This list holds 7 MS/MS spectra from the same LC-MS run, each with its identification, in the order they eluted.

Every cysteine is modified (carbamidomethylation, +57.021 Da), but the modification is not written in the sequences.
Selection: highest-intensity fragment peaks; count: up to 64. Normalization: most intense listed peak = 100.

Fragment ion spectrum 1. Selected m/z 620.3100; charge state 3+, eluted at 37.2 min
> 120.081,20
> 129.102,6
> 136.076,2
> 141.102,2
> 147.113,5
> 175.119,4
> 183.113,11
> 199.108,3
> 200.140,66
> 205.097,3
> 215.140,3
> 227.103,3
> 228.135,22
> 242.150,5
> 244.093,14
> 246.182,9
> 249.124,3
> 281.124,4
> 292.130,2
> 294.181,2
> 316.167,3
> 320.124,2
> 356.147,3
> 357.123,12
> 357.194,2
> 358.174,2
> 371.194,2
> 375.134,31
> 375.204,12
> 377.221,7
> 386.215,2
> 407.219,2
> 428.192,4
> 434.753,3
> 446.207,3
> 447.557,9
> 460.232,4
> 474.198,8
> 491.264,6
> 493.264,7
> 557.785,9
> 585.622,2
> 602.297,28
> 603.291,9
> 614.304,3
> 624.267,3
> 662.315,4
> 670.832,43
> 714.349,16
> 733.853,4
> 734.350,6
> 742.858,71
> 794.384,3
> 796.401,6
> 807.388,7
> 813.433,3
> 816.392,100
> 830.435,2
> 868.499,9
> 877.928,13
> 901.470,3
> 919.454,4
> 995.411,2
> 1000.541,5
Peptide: NLFGSPEEATPSSRPNR
Probability: 0.90
Next best: none
Source protein: Jupiter microtubule associated homolog 2 (JPT2, Q9H910)
Interpreted peaks:
> 120.081,20 "immonium F"
> 129.102,6 "unknown"
> 136.076,2 "unknown"
> 141.102,2 "unknown"
> 147.113,5 "unknown"
> 175.119,4 "y1"
> 183.113,11 "unknown"
> 199.108,3 "TP internal"
> 200.140,66 "a2"
> 205.097,3 "FG internal"
> 215.140,3 "unknown"
> 227.103,3 "PE internal"
> 228.135,22 "b2"
> 242.150,5 "unknown"
> 244.093,14 "unknown"
> 246.182,9 "unknown"
> 249.124,3 "unknown"
> 281.124,4 "unknown"
> 292.130,2 "FGS internal"
> 294.181,2 "unknown"
> 316.167,3 "unknown"
> 320.124,2 "unknown"
> 356.147,3 "PEE internal"
> 357.123,12 "unknown"
> 357.194,2 "b3-H2O"
> 358.174,2 "b3-NH3"
> 371.194,2 "unknown"
> 375.134,31 "unknown"
> 375.204,12 "b3"
> 377.221,7 "unknown"
> 386.215,2 "y3"
> 407.219,2 "y7 2+"
> 428.192,4 "unknown"
> 434.753,3 "unknown"
> 446.207,3 "unknown"
> 447.557,9 "unknown"
> 460.232,4 "unknown"
> 474.198,8 "unknown"
> 491.264,6 "unknown"
> 493.264,7 "y9 2+"
> 557.785,9 "y10 2+"
> 585.622,2 "unknown"
> 602.297,28 "unknown"
> 603.291,9 "unknown"
> 614.304,3 "precursor-H2O 3+"
> 624.267,3 "unknown"
> 662.315,4 "y12-NH3 2+"
> 670.832,43 "y12 2+"
> 714.349,16 "y13 2+"
> 733.853,4 "y14-H2O 2+"
> 734.350,6 "y14-NH3 2+"
> 742.858,71 "y14 2+"
> 794.384,3 "unknown"
> 796.401,6 "y7-NH3"
> 807.388,7 "y15-H2O 2+"
> 813.433,3 "y7"
> 816.392,100 "y15 2+"
> 830.435,2 "unknown"
> 868.499,9 "unknown"
> 877.928,13 "unknown"
> 901.470,3 "unknown"
> 919.454,4 "unknown"
> 995.411,2 "unknown"
> 1000.541,5 "unknown"

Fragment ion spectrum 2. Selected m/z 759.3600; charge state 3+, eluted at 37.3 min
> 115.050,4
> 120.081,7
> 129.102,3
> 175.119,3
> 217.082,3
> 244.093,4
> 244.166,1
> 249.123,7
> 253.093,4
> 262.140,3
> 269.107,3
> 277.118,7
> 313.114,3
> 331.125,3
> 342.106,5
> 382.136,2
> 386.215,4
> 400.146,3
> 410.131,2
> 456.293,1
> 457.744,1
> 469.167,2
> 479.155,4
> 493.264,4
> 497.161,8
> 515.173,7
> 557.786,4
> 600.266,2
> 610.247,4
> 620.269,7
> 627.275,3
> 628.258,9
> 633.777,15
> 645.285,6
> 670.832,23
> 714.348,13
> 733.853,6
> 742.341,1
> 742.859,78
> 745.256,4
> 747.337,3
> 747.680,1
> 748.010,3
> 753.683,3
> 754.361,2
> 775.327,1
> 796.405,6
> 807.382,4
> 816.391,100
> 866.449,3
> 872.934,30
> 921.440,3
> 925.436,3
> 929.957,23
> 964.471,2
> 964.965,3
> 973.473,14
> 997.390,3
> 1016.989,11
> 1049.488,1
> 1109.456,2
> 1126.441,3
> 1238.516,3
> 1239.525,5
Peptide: GGESSNLFGSPEEATPSSRPNR
Probability: 0.99
Next best: none
Source protein: Jupiter microtubule associated homolog 2 (JPT2, Q9H910)
Interpreted peaks:
> 115.050,4 "b2"
> 120.081,7 "immonium F"
> 129.102,3 "unknown"
> 175.119,3 "y1"
> 217.082,3 "ES internal"
> 244.093,4 "b3"
> 244.166,1 "unknown"
> 249.123,7 "unknown"
> 253.093,4 "unknown"
> 262.140,3 "unknown"
> 269.107,3 "unknown"
> 277.118,7 "unknown"
> 313.114,3 "b4-H2O"
> 331.125,3 "b4"
> 342.106,5 "unknown"
> 382.136,2 "unknown"
> 386.215,4 "y3"
> 400.146,3 "b5-H2O"
> 410.131,2 "unknown"
> 456.293,1 "unknown"
> 457.744,1 "y8 2+"
> 469.167,2 "unknown"
> 479.155,4 "unknown"
> 493.264,4 "y9 2+"
> 497.161,8 "unknown"
> 515.173,7 "b6-NH3"
> 557.786,4 "y10 2+"
> 600.266,2 "unknown"
> 610.247,4 "unknown"
> 620.269,7 "unknown"
> 627.275,3 "b7-H2O"
> 628.258,9 "b7-NH3"
> 633.777,15 "unknown"
> 645.285,6 "b7"
> 670.832,23 "y12 2+"
> 714.348,13 "y13 2+"
> 733.853,6 "y14-H2O 2+"
> 742.341,1 "unknown"
> 742.859,78 "y14 2+"
> 745.256,4 "unknown"
> 747.337,3 "unknown"
> 747.680,1 "unknown"
> 748.010,3 "unknown"
> 753.683,3 "precursor-NH3 3+"
> 754.361,2 "unknown"
> 775.327,1 "b8-NH3"
> 796.405,6 "y7-NH3"
> 807.382,4 "y15-H2O 2+"
> 816.391,100 "y15 2+"
> 866.449,3 "unknown"
> 872.934,30 "y16 2+"
> 921.440,3 "y17-NH3 2+"
> 925.436,3 "unknown"
> 929.957,23 "y17 2+"
> 964.471,2 "y18-H2O 2+"
> 964.965,3 "y18-NH3 2+"
> 973.473,14 "y18 2+"
> 997.390,3 "unknown"
> 1016.989,11 "y19 2+"
> 1049.488,1 "unknown"
> 1109.456,2 "unknown"
> 1126.441,3 "unknown"
> 1238.516,3 "unknown"
> 1239.525,5 "unknown"

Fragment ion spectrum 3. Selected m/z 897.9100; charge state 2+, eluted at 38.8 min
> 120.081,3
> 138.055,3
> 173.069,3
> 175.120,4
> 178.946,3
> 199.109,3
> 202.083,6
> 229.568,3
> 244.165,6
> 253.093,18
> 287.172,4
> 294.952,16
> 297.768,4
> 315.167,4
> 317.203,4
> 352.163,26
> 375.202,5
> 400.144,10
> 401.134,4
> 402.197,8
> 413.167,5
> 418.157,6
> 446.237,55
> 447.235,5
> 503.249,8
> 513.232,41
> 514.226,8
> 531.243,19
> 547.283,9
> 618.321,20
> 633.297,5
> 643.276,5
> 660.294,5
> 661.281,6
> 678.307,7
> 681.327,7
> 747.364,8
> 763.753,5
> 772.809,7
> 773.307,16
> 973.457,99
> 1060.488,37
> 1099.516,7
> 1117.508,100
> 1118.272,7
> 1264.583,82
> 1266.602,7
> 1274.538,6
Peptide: ESSNLFGSPEEATPSSR
Probability: 0.99
Next best: none
Source protein: Jupiter microtubule associated homolog 2 (JPT2, Q9H910)
Interpreted peaks:
> 120.081,3 "immonium F"
> 138.055,3 "unknown"
> 173.069,3 "unknown"
> 175.120,4 "y1"
> 178.946,3 "unknown"
> 199.109,3 "TP internal"
> 202.083,6 "SN internal"
> 229.568,3 "unknown"
> 244.165,6 "unknown"
> 253.093,18 "unknown"
> 287.172,4 "unknown"
> 294.952,16 "unknown"
> 297.768,4 "unknown"
> 315.167,4 "SNL internal"
> 317.203,4 "unknown"
> 352.163,26 "unknown"
> 375.202,5 "NLF internal"
> 400.144,10 "b4-H2O"
> 401.134,4 "b4-NH3"
> 402.197,8 "SSNL internal"
> 413.167,5 "unknown"
> 418.157,6 "b4"
> 446.237,55 "y4"
> 447.235,5 "unknown"
> 503.249,8 "a5"
> 513.232,41 "b5-H2O"
> 514.226,8 "unknown"
> 531.243,19 "b5"
> 547.283,9 "y5"
> 618.321,20 "y6"
> 633.297,5 "unknown"
> 643.276,5 "unknown"
> 660.294,5 "b6-H2O"
> 661.281,6 "b6-NH3"
> 678.307,7 "b6"
> 681.327,7 "unknown"
> 747.364,8 "y7"
> 763.753,5 "unknown"
> 772.809,7 "unknown"
> 773.307,16 "unknown"
> 973.457,99 "y9"
> 1060.488,37 "y10"
> 1099.516,7 "y11-H2O"
> 1117.508,100 "y11"
> 1118.272,7 "unknown"
> 1264.583,82 "y12"
> 1266.602,7 "unknown"
> 1274.538,6 "unknown"

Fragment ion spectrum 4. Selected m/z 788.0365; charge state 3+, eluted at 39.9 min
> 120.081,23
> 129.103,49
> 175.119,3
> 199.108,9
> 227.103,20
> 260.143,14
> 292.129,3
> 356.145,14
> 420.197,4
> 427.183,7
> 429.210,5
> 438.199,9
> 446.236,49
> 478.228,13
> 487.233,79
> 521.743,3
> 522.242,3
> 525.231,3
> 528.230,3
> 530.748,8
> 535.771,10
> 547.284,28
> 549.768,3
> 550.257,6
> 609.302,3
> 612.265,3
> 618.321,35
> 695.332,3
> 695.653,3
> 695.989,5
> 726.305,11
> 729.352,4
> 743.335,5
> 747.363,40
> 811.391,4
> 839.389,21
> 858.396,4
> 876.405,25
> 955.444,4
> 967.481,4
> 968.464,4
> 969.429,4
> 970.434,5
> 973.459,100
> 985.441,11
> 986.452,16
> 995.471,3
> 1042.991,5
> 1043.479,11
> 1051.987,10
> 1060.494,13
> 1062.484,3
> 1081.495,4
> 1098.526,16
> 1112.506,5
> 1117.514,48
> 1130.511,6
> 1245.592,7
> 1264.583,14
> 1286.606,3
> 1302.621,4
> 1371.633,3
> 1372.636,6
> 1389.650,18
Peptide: MKPPGGESSNLFGSPEEATPSSR
Probability: 0.98
Next best: none
Source protein: Jupiter microtubule associated homolog 2 (JPT2, Q9H910)
Interpreted peaks:
> 120.081,23 "immonium F"
> 129.103,49 "unknown"
> 175.119,3 "y1"
> 199.108,9 "TP internal"
> 227.103,20 "PE internal"
> 260.143,14 "b2"
> 292.129,3 "FGS internal"
> 356.145,14 "PEE internal"
> 420.197,4 "unknown"
> 427.183,7 "PEEA internal"
> 429.210,5 "y4-NH3"
> 438.199,9 "PPGGE internal"
> 446.236,49 "y4"
> 478.228,13 "y9-H2O 2+"
> 487.233,79 "y9 2+"
> 521.743,3 "y10-H2O 2+"
> 522.242,3 "y10-H2O 2+ 13C"
> 525.231,3 "PPGGES internal"
> 528.230,3 "PEEAT internal"
> 530.748,8 "y10 2+"
> 535.771,10 "unknown"
> 547.284,28 "y5"
> 549.768,3 "b11 2+"
> 550.257,6 "y11-H2O 2+"
> 609.302,3 "unknown"
> 612.265,3 "unknown"
> 618.321,35 "y6"
> 695.332,3 "b14 2+"
> 695.653,3 "unknown"
> 695.989,5 "unknown"
> 726.305,11 "unknown"
> 729.352,4 "y7-H2O"
> 743.335,5 "unknown"
> 747.363,40 "y7"
> 811.391,4 "unknown"
> 839.389,21 "unknown"
> 858.396,4 "y8-H2O"
> 876.405,25 "y8"
> 955.444,4 "y9-H2O"
> 967.481,4 "unknown"
> 968.464,4 "unknown"
> 969.429,4 "unknown"
> 970.434,5 "unknown"
> 973.459,100 "y9"
> 985.441,11 "b10"
> 986.452,16 "unknown"
> 995.471,3 "unknown"
> 1042.991,5 "unknown"
> 1043.479,11 "unknown"
> 1051.987,10 "y21 2+"
> 1060.494,13 "y10"
> 1062.484,3 "unknown"
> 1081.495,4 "b11-NH3"
> 1098.526,16 "b11"
> 1112.506,5 "unknown"
> 1117.514,48 "y11"
> 1130.511,6 "unknown"
> 1245.592,7 "b12"
> 1264.583,14 "y12"
> 1286.606,3 "unknown"
> 1302.621,4 "b13"
> 1371.633,3 "b14-H2O"
> 1372.636,6 "unknown"
> 1389.650,18 "b14"

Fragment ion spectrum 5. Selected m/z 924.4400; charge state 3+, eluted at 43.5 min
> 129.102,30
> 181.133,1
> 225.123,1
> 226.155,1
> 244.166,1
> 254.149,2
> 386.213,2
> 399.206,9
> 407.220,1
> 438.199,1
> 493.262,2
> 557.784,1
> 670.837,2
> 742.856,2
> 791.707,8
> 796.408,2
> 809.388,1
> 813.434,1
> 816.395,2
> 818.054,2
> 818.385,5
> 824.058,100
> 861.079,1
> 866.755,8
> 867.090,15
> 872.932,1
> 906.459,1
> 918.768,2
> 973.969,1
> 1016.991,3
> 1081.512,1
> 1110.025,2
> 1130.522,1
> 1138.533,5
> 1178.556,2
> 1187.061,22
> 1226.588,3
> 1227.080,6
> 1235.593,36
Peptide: [Acetyl]-MKPPGGESSNLFGSPEEATPSSRPNR
Probability: 0.98
Next best: none
Source protein: Jupiter microtubule associated homolog 2 (JPT2, Q9H910)
Interpreted peaks:
> 129.102,30 "unknown"
> 181.133,1 "unknown"
> 225.123,1 "unknown"
> 226.155,1 "unknown"
> 244.166,1 "unknown"
> 254.149,2 "unknown"
> 386.213,2 "y3"
> 399.206,9 "b3"
> 407.220,1 "y7 2+"
> 438.199,1 "PPGGE internal"
> 493.262,2 "y9 2+"
> 557.784,1 "y10 2+"
> 670.837,2 "y12 2+"
> 742.856,2 "y14 2+"
> 791.707,8 "y23 3+"
> 796.408,2 "y7-NH3"
> 809.388,1 "unknown"
> 813.434,1 "y7"
> 816.395,2 "y15 2+"
> 818.054,2 "unknown"
> 818.385,5 "unknown"
> 824.058,100 "y24 3+"
> 861.079,1 "unknown"
> 866.755,8 "y25 3+"
> 867.090,15 "y25 3+ 13C"
> 872.932,1 "y16 2+"
> 906.459,1 "unknown"
> 918.768,2 "precursor-NH3 3+"
> 973.969,1 "unknown"
> 1016.991,3 "y19 2+"
> 1081.512,1 "y20 2+"
> 1110.025,2 "y21 2+"
> 1130.522,1 "unknown"
> 1138.533,5 "y22 2+"
> 1178.556,2 "y23-NH3 2+"
> 1187.061,22 "y23 2+"
> 1226.588,3 "y11-NH3"
> 1227.080,6 "y24-NH3 2+"
> 1235.593,36 "y24 2+"

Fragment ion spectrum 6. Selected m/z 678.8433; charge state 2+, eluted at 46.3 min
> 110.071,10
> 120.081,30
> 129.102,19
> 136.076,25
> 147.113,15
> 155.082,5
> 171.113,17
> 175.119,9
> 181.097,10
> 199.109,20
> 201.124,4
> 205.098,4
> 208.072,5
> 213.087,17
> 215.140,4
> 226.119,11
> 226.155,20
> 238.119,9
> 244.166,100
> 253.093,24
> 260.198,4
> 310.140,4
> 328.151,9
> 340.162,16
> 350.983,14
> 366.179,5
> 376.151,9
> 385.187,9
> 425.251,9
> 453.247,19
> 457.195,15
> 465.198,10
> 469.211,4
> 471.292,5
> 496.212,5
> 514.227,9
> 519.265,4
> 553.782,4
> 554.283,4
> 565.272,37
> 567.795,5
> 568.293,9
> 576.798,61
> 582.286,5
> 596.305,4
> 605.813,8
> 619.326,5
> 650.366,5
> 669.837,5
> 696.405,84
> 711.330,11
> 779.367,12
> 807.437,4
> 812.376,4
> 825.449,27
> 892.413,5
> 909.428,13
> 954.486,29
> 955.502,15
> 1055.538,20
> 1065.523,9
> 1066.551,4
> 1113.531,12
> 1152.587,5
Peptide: FGPTEEPQNIPK
Probability: 0.99
Next best: none
Source protein: Jupiter microtubule associated homolog 2 (JPT2, Q9H910)
Interpreted peaks:
> 110.071,10 "unknown"
> 120.081,30 "immonium F"
> 129.102,19 "y1-H2O"
> 136.076,25 "unknown"
> 147.113,15 "y1"
> 155.082,5 "GP internal"
> 171.113,17 "PT-CO internal"
> 175.119,9 "unknown"
> 181.097,10 "PT-H2O internal"
> 199.109,20 "PT internal"
> 201.124,4 "unknown"
> 205.098,4 "b2"
> 208.072,5 "unknown"
> 213.087,17 "unknown"
> 215.140,4 "unknown"
> 226.119,11 "PQ internal"
> 226.155,20 "y2-H2O"
> 238.119,9 "unknown"
> 244.166,100 "y2"
> 253.093,24 "unknown"
> 260.198,4 "unknown"
> 310.140,4 "PTE-H2O internal"
> 328.151,9 "PTE internal"
> 340.162,16 "PQN internal"
> 350.983,14 "unknown"
> 366.179,5 "unknown"
> 376.151,9 "unknown"
> 385.187,9 "b4-H2O"
> 425.251,9 "unknown"
> 453.247,19 "PQNI internal"
> 457.195,15 "PTEE internal"
> 465.198,10 "unknown"
> 469.211,4 "unknown"
> 471.292,5 "y4"
> 496.212,5 "unknown"
> 514.227,9 "b5-H2O"
> 519.265,4 "y9-H2O 2+"
> 553.782,4 "unknown"
> 554.283,4 "unknown"
> 565.272,37 "unknown"
> 567.795,5 "y10-H2O 2+"
> 568.293,9 "unknown"
> 576.798,61 "y10 2+"
> 582.286,5 "unknown"
> 596.305,4 "y11-H2O 2+"
> 605.813,8 "unknown"
> 619.326,5 "unknown"
> 650.366,5 "unknown"
> 669.837,5 "precursor-H2O 2+"
> 696.405,84 "y6"
> 711.330,11 "unknown"
> 779.367,12 "unknown"
> 807.437,4 "y7-H2O"
> 812.376,4 "unknown"
> 825.449,27 "y7"
> 892.413,5 "unknown"
> 909.428,13 "unknown"
> 954.486,29 "y8"
> 955.502,15 "unknown"
> 1055.538,20 "y9"
> 1065.523,9 "unknown"
> 1066.551,4 "unknown"
> 1113.531,12 "b10"
> 1152.587,5 "y10"

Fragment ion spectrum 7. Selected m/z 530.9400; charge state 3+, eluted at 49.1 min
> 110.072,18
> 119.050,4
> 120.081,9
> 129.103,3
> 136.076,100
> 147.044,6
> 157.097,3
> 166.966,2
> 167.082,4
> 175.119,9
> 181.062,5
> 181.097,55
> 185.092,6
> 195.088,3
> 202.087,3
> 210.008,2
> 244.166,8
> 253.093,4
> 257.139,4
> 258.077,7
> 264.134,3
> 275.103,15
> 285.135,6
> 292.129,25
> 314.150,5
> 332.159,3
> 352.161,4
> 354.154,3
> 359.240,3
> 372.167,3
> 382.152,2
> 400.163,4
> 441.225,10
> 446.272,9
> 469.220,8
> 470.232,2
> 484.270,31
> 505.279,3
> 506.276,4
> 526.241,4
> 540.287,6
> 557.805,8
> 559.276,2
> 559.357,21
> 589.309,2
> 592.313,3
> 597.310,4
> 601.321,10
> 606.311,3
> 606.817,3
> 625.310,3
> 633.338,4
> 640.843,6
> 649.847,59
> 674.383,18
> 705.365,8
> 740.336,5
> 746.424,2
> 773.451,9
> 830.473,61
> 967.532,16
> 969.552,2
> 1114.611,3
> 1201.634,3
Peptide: YQPSFHGVDLSALR isolated at M+1
Probability: 0.90
Next best: none
Source protein: Histone-arginine methyltransferase CARM1 (CARM1, Q86X55)
Interpreted peaks:
> 110.072,18 "immonium H"
> 119.050,4 "unknown"
> 120.081,9 "immonium F"
> 129.103,3 "GV-CO internal"
> 136.076,100 "immonium Y"
> 147.044,6 "unknown"
> 157.097,3 "GV internal"
> 166.966,2 "unknown"
> 167.082,4 "PS-H2O internal"
> 175.119,9 "y1"
> 181.062,5 "unknown"
> 181.097,55 "unknown"
> 185.092,6 "PS internal"
> 195.088,3 "HG internal"
> 202.087,3 "unknown"
> 210.008,2 "unknown"
> 244.166,8 "unknown"
> 253.093,4 "unknown"
> 257.139,4 "FH-CO internal"
> 258.077,7 "unknown"
> 264.134,3 "a2"
> 275.103,15 "b2-NH3"
> 285.135,6 "FH internal"
> 292.129,25 "b2"
> 314.150,5 "PSF-H2O internal"
> 332.159,3 "PSF internal"
> 352.161,4 "unknown"
> 354.154,3 "SFH-H2O internal"
> 359.240,3 "y3"
> 372.167,3 "SFH internal"
> 382.152,2 "unknown"
> 400.163,4 "unknown"
> 441.225,10 "FHGV internal"
> 446.272,9 "y4"
> 469.220,8 "PSFH internal"
> 470.232,2 "unknown"
> 484.270,31 "y9 2+"
> 505.279,3 "unknown"
> 506.276,4 "unknown"
> 526.241,4 "PSFHG internal"
> 540.287,6 "unknown"
> 557.805,8 "y10 2+"
> 559.276,2 "unknown"
> 559.357,21 "y5"
> 589.309,2 "unknown"
> 592.313,3 "y11-H2O 2+"
> 597.310,4 "unknown"
> 601.321,10 "y11 2+"
> 606.311,3 "unknown"
> 606.817,3 "unknown"
> 625.310,3 "PSFHGV internal"
> 633.338,4 "unknown"
> 640.843,6 "y12-H2O 2+"
> 649.847,59 "y12 2+"
> 674.383,18 "y6"
> 705.365,8 "y13-NH3 2+"
> 740.336,5 "unknown"
> 746.424,2 "unknown"
> 773.451,9 "y7"
> 830.473,61 "y8"
> 967.532,16 "y9"
> 969.552,2 "unknown"
> 1114.611,3 "y10"
> 1201.634,3 "y11"

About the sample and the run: Sample origin: Homo sapiens. The experiment used HCD for fragmentation.